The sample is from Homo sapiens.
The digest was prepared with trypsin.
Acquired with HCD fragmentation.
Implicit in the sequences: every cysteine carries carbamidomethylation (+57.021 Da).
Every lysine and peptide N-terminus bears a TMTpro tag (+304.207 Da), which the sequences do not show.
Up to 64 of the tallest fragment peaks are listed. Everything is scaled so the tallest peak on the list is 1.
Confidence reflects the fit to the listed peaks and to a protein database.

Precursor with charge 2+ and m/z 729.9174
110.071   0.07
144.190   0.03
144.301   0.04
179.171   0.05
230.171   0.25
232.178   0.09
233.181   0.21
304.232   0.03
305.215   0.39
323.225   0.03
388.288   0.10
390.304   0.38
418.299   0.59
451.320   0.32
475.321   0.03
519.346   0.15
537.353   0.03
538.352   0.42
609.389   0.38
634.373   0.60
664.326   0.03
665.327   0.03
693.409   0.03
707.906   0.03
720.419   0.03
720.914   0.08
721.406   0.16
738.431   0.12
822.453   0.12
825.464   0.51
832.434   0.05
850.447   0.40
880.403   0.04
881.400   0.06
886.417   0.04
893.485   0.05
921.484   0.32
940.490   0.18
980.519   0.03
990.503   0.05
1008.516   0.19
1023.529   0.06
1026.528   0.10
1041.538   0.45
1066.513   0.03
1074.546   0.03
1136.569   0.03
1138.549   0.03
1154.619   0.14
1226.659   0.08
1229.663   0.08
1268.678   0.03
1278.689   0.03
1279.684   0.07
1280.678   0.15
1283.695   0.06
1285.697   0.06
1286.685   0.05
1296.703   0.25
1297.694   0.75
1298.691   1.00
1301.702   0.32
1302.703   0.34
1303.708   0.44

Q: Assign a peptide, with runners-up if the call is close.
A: ITDSEASK, near certain, 99%

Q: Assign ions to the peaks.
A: 305.215 [tag ion] | 390.304 [a1] | 418.299 [b1] | 451.320 [y1] | 519.346 [b2] | 538.352 [y2] | 609.389 [y3] | 634.373 [b3] | 693.409 [a4] | 720.419 [y4-H2O] | 720.914 [parent-H2O++] | 721.406 [b4] | 738.431 [y4] | 822.453 [a5] | 825.464 [y5] | 832.434 [b5-H2O] | 850.447 [b5] | 893.485 [a6] | 921.484 [b6] | 940.490 [y6] | 980.519 [a7] | 990.503 [b7-H2O] | 1008.516 [b7] | 1023.529 [y7-H2O] | 1041.538 [y7]

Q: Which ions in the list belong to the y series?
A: y1, y2, y3, y4, y5, y6 and y7.

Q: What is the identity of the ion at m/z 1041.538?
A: m/z 1041.538 represents y7, namely the last 7 residues (TDSEASK), charge 1+.

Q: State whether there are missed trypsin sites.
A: Zero missed sites.

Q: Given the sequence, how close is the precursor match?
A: Expected m/z 729.9184; deviation -1.4 ppm.